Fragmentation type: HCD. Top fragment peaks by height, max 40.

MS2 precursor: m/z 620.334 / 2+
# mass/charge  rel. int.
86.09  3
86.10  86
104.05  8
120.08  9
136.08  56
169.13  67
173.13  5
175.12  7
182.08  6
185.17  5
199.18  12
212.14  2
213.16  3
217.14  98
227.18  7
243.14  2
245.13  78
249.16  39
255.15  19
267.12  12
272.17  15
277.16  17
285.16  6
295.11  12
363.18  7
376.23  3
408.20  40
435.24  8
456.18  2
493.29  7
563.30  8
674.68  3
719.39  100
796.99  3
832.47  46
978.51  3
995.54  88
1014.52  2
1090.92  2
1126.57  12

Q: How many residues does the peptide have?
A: It contains 10 residues.

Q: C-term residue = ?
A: R (arginine).

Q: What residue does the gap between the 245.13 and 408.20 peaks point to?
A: Peak-to-peak difference 163.07; matches tyrosine (Y), residue mass 163.06.

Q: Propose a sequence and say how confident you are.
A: IMYIVGQYPR [99%]

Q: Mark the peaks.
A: 86.10 L/I immonium | 104.05 M immonium | 136.08 Y immonium | 175.12 y1 | 185.17 int IV-CO | 213.16 int IV | 217.14 a2 | 245.13 b2 | 249.16 int YI-CO | 255.15 y2-NH3 | 267.12 int MY-CO | 272.17 y2 | 277.16 int YI | 285.16 int VGQ | 295.11 int MY | 376.23 int YIV | 408.20 b3 | 435.24 y3 | 563.30 y4 | 719.39 y6 | 832.47 y7 | 978.51 y8-NH3 | 995.54 y8 | 1126.57 y9

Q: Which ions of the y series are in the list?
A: y1, y2, y3, y4, y6, y7, y8 and y9.

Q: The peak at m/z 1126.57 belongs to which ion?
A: m/z 1126.57 is assigned as y9, that is, the last 9 residues (MYIVGQYPR), charge 1+.